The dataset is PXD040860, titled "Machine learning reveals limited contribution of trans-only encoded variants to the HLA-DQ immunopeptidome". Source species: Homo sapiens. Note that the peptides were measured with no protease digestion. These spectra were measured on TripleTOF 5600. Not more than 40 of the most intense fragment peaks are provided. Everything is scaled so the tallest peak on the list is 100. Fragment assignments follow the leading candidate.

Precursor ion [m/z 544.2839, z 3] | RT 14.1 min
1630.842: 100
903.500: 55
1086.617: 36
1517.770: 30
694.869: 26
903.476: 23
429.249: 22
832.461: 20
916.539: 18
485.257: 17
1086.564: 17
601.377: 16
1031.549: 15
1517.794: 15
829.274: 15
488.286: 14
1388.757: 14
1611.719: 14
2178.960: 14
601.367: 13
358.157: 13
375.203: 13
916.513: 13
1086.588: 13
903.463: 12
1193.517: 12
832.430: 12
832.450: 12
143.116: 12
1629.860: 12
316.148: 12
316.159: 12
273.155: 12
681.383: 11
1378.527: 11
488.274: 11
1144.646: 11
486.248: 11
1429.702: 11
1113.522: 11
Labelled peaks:
b3	358.157
y12++	694.869
y7	832.450
y8	903.500
y9	1031.549
y10	1144.646
y12	1388.757
y13	1517.770
precursor	1630.842
Potential peptides:
* LEDELQATEDAKLR	99%
Modified residues: none | Molecular formula: C68H115N19O27 | Monoisotopic mass: 1629.8210 Da | Bond coverage: 7 of 13 | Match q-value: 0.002 | Residues the ladder does not order: T8-R14